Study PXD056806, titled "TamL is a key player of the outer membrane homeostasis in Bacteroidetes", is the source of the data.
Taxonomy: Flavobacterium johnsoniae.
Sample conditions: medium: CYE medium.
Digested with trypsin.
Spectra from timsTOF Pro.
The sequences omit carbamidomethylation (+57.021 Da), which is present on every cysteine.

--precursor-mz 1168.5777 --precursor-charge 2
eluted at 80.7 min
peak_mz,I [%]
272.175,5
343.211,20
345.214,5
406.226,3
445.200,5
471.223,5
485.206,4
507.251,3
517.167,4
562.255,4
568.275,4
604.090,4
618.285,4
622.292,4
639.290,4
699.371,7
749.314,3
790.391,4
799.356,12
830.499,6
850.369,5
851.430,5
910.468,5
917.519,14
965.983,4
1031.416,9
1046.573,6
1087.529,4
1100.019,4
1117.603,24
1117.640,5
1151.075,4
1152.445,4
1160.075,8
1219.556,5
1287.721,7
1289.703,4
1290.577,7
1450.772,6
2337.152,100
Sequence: EYITEYSYGIAESFNLIAPR [confident, 99%]
Monoisotopic mass: 2335.1372 Da
Precursor error: +1.5 ppm
Backbone bonds with an ion: 11 of 19
Protein: Membrane protein YfhO (SAMN05444388_105170, A0A1M5NYH9)
Measured neutral mass: 2335.141 Da
Order taken from the database: E1-I3, E5-Y6, G9-I10, F14-I17, P19-R20
Fragment annotation: {"272.175": "y(2)", "343.211": "y(3)", "507.251": "b(4)", "618.285": "b(5)-H2O", "799.356": "b(6)", "830.499": "y(7)", "917.519": "y(8)", "965.983": "y(17)²⁺", "1031.416": "b(8)-H2O", "1046.573": "y(9)", "1117.603": "y(10)", "1160.075": "precursor-NH3²⁺", "1219.556": "b(10)", "1287.721": "y(12)", "1290.577": "b(11)", "1450.772": "y(13)"}